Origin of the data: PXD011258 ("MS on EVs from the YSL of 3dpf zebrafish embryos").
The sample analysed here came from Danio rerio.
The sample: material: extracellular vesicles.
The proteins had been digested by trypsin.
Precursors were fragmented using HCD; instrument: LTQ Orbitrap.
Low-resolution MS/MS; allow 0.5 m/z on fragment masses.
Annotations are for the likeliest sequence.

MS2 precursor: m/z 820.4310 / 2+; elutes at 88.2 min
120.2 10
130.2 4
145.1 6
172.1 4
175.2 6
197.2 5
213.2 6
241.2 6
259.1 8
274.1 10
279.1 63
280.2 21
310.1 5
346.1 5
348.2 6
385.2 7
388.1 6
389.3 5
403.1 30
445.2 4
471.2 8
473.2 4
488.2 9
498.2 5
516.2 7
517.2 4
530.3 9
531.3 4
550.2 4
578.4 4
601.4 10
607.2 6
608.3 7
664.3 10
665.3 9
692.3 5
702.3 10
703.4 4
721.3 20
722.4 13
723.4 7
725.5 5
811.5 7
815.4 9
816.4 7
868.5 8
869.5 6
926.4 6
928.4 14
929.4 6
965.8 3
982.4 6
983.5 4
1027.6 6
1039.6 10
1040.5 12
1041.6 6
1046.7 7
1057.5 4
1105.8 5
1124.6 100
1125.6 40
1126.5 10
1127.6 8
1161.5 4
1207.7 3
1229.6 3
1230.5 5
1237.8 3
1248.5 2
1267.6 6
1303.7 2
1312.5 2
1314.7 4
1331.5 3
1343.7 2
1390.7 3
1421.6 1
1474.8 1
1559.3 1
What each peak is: 145.1 [b_2] | 175.2 [y_1] | 274.1 [b_3] | 385.2 [b_4-H2O] | 403.1 [b_4] | 488.2 [a_5] | 498.2 [b_5-H2O] | 516.2 [b_5] | 530.3 [y_4] | 531.3 [y_4 iso1] | 601.4 [y_5] | 702.3 [y_6] | 703.4 [y_6 iso1] | 811.5 [p-H2O^2] | 815.4 [y_7] | 928.4 [y_8] | 929.4 [y_8 iso1] | 1027.6 [y_9] | 1039.6 [b_10] | 1124.6 [y_10] | 1125.6 [y_10 iso1] | 1207.7 [b_12] | 1237.8 [y_11]
Match: SGEEIPVLITAPEER (confidence 0.99)
Chemical formula: C71H118N18O26; Monoisotopic mass: 1638.8465 Da; Mass error: +0.6 ppm; Share of listed intensity explained: 44%; Cleavages seen: 12 of 14; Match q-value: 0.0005; Species: Danio rerio; Stretches of unproven order: S1-G2